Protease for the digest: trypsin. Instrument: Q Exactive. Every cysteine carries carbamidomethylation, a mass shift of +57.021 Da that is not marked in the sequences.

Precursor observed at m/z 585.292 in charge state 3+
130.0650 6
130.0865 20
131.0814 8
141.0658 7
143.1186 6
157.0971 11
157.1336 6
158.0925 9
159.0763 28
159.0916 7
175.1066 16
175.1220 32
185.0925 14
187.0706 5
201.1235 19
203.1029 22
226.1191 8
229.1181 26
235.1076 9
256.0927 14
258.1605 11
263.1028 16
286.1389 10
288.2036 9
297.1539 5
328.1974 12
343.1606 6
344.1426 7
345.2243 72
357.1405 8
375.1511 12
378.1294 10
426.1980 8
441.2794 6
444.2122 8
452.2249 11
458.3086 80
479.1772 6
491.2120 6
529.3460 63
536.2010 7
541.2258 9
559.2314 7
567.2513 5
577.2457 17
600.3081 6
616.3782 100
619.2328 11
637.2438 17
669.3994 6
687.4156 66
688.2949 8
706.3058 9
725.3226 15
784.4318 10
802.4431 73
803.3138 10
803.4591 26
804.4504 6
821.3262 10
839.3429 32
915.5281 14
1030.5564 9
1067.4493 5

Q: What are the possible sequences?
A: TTTGTDFDLDASAIGLR
Certainty: 0.99

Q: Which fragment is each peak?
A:
131.08 TG-CO internal
141.07 TG-H2O internal
158.09 y1-NH3
159.08 TG internal
175.11 a2
175.12 y1
185.09 b2-H2O
187.07 DA internal
201.12 DL-CO internal
203.10 b2
229.12 DL internal
235.11 DF-CO internal
263.10 DF internal
286.14 b3-H2O
288.20 y2
328.20 y3-NH3
343.16 b4-H2O
344.14 DLD internal
345.22 y3
375.15 TGTD internal
378.13 DFD internal
441.28 y4-NH3
444.21 b5-H2O
458.31 y4
479.18 TDFD internal
491.21 DFDL internal
529.35 y5
559.23 b6-H2O
577.25 b6
616.38 y6
669.40 y7-H2O
687.42 y7
706.31 b7-H2O
784.43 y8-H2O
802.44 y8
821.33 b8-H2O
839.34 b8
915.53 y9
1030.56 y10
1067.45 b10